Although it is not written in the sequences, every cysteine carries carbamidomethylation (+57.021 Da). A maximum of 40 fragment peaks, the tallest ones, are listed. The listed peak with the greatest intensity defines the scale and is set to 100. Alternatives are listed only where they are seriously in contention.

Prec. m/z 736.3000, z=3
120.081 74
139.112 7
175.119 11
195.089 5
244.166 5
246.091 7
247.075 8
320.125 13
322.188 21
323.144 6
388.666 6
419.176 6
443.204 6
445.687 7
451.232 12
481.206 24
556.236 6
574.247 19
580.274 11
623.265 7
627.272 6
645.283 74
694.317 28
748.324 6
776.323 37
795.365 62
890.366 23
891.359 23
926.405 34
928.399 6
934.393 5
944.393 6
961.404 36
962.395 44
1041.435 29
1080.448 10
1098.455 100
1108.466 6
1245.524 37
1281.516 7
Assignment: HGFTMAMNAFGDMTNEEFR at M+1 (90%)
Mods: none
Chemical formula: C94H136N26O30S3
Theoretical neutral mass: 2204.9078 Da
Backbone bonds with an ion: 16 of 18
From protein: Cathepsin L2 (CTSV, O60911)
Peak labels:
120.081 74 immonium F
139.112 7 unknown
175.119 11 y1
195.089 5 b2
244.166 5 unknown
246.091 7 int. MN
247.075 8 int. DM
320.125 13 int. FGD
322.188 21 y2
323.144 6 b6++
388.666 6 b7++
419.176 6 unknown
443.204 6 b4
445.687 7 b8++
451.232 12 y3
481.206 24 b9++
556.236 6 b5-H2O
574.247 19 b5
580.274 11 y4
623.265 7 y10++
627.272 6 b6-H2O
645.283 74 b6
694.317 28 y5
748.324 6 a7
776.323 37 b7
795.365 62 y6
890.366 23 b8
891.359 23 unknown
926.405 34 y7
928.399 6 unknown
934.393 5 unknown
944.393 6 unknown
961.404 36 b9
962.395 44 unknown
1041.435 29 y8
1080.448 10 y9-H2O
1098.455 100 y9
1108.466 6 b10
1245.524 37 y10
1281.516 7 unknown

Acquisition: Sample: Homo sapiens. enzyme=trypsin. Which fragmentation method? HCD.